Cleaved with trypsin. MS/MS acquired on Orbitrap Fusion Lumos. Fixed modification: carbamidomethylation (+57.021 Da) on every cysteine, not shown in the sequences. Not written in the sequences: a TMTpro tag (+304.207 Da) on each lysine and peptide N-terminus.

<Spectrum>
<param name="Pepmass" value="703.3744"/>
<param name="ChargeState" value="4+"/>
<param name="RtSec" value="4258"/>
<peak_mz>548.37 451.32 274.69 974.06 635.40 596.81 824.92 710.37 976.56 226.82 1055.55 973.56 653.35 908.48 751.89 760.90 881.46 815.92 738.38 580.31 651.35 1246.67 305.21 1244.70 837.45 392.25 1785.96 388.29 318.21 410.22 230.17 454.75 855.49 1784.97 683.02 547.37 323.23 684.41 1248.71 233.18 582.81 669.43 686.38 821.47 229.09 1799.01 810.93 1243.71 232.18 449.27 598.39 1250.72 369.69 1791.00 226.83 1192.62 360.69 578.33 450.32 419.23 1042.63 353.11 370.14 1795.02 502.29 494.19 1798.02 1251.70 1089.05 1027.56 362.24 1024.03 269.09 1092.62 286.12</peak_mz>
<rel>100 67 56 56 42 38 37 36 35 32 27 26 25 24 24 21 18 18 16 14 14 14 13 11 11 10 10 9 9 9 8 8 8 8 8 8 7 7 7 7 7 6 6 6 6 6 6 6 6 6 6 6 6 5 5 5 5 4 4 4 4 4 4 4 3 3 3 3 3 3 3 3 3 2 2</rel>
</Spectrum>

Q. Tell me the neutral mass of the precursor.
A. A neutral mass of 2809.468 Da follows from (m/z − 1.00728) × 4.

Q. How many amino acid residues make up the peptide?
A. 21 residues.

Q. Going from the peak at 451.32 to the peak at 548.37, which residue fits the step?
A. The gap is 97.05, which matches proline (P), residue mass 97.05.

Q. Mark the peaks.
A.
* 451.32 = y1
* 548.37 = y2
* 274.69 = y2++
* 635.40 = y3
* 318.21 = y3++
* 821.47 = y5
* 362.24 = b1
* 449.27 = b2
* 580.31 = b3
* 651.35 = b4
* 738.38 = b5
* 837.45 = b6
* 908.48 = b7
* 1055.55 = b8
* 1192.62 = b9
* 596.81 = b9++
* 653.35 = b10++
* 710.37 = b11++
* 760.90 = b12++
* 824.92 = b13++
* 881.46 = b14++
* 1024.03 = b17++
* 751.89 = b12-H2O++
* 815.92 = b13-H2O++
* 1027.56 = a8
* 229.09 = internal NN
* 286.12 = internal NNG
* 305.21 = whole tag

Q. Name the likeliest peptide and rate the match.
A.
#1 GSMASVAFHLNTQLNNGESPK [0.99]

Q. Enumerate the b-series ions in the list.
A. b1, b2, b3, b4, b5, b6, b7, b8, b9, b10, b11, b12, b13, b14 and b17.